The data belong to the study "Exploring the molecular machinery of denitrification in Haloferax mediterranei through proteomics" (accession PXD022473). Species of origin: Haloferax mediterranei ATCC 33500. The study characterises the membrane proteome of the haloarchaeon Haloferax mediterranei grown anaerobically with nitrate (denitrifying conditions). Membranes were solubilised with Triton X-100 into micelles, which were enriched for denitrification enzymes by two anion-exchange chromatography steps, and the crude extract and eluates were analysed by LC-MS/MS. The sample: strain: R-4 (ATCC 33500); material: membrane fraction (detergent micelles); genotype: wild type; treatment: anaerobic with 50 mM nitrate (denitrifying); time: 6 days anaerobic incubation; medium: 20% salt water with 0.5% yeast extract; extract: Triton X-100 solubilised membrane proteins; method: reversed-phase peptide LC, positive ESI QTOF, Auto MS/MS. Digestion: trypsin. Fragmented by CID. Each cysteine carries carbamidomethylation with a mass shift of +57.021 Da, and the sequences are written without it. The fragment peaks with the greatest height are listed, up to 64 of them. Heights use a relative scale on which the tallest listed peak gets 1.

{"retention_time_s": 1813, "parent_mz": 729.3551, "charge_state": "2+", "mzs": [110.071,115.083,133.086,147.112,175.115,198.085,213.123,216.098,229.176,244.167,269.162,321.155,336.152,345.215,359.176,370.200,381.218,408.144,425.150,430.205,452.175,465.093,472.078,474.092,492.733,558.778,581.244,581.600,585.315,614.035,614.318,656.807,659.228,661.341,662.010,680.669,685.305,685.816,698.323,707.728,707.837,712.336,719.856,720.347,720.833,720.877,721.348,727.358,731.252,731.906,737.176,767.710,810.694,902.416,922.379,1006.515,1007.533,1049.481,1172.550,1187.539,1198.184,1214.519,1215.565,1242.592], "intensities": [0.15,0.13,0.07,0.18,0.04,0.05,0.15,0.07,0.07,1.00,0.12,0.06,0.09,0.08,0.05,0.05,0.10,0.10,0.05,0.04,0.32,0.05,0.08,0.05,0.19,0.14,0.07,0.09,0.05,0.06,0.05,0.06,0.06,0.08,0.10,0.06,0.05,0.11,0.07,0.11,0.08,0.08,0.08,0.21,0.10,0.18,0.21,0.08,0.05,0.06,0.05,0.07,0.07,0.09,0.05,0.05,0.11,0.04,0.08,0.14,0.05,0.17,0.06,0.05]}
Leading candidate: GGTVDPATLNEHPK with a sodium ion in place of a proton (+21.982 Da); the site is not settled
Posterior probability: 0.35
Close rivals: something unlisted (prob. 0.65)
What each peak is: 110.071: imm. H, 147.112: y1, 198.085: b3-18, 216.098: b3, 244.167: y2, 381.218: y3, 452.175: b5, 720.347: precursor-18^2, 720.833: precursor-17^2, 1006.515: y9, 1214.519: b12, 1242.592: y11